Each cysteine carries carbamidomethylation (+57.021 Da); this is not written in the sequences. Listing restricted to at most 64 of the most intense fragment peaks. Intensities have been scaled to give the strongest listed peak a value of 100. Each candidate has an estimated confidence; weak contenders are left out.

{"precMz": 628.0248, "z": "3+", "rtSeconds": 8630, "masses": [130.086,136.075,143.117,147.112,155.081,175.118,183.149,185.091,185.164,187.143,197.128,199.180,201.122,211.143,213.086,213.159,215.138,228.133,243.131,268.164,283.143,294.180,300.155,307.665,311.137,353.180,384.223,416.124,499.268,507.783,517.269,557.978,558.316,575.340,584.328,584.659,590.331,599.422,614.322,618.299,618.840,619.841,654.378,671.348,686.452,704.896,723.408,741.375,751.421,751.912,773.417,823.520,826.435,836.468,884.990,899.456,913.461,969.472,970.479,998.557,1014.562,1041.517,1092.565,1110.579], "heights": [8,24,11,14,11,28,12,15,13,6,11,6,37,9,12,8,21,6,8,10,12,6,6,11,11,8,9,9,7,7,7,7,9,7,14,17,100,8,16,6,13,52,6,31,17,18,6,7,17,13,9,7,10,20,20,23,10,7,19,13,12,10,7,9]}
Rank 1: IPGIGHNLQEHSVVLIR
Probability: 0.50
Could also be: IPGIGHNLQEHSVVLLR (0.50)
The I/L forms fit the peaks equally well.
Observed mass: 1881.053 Da
Peak annotations, assuming the first: 175.118 -> y1 | 599.422 -> y5 | 686.452 -> y6 | 823.520 -> y7 | 654.378 -> y11^2+ | 751.421 -> y13^2+ | 836.468 -> y15^2+ | 557.978 -> y15^3+ | 884.990 -> y16^2+ | 590.331 -> y16^3+ | 211.143 -> b2 | 268.164 -> b3 | 183.149 -> a2 | 558.316 -> y15^3+ iso1

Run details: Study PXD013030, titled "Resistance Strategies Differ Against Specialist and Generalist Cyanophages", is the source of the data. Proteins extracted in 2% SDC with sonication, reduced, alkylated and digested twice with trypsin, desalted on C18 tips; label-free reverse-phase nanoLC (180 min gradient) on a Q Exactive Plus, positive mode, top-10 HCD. Recorded for this sample: organism: Synechococcus; treatment: cyanophage infection. Protease used: trypsin. Tandem mass spectra were obtained by HCD.